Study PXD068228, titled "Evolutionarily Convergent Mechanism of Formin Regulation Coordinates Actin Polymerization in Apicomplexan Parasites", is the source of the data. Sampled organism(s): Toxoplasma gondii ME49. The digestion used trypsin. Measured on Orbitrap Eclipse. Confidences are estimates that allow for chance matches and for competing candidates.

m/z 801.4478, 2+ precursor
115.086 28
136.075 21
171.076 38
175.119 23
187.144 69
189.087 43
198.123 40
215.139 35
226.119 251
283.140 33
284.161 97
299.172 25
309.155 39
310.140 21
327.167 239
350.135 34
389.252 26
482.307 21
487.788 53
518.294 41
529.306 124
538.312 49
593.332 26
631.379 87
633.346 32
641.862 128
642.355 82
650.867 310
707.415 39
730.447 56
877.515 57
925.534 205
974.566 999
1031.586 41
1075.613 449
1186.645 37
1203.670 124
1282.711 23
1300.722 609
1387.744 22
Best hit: STLPQTPFVIETLR (prob. 0.99)
Modifications: none | Molecular formula: C73H120N18O22 | Theoretical neutral mass: 1600.8825 Da | Error: -0.9 ppm | Matched intensity: 90% | Bond coverage: 11 of 13 | Neutral mass: 1600.881 Da | Order taken from the database: S1-T2, T12-L13
Fragment matches:
m/z 974.566: y8+
m/z 1300.722: y11+
m/z 1075.613: y9+
m/z 650.867: y11++
m/z 226.119: internal PQ
m/z 327.167: internal PQT
m/z 641.862: y11-H2O++
m/z 529.306: y9-H2O++
m/z 1203.670: y10+
m/z 284.161: b3-H2O+
m/z 631.379: y5+
m/z 642.355: y11-NH3++
m/z 187.144: internal TL-CO
m/z 877.515: y7+
m/z 730.447: y6+
m/z 487.788: y8++
m/z 538.312: y9++
m/z 189.087: b2+
m/z 518.294: y4+
m/z 198.123: internal PQ-CO
m/z 707.415: y12++
m/z 309.155: internal PQT-H2O
m/z 171.076: b2-H2O+
m/z 1186.645: y10-NH3+
m/z 215.139: internal TL
m/z 389.252: y3+
m/z 593.332: y10-H2O++
m/z 175.119: y1+
m/z 1282.711: y11-H2O+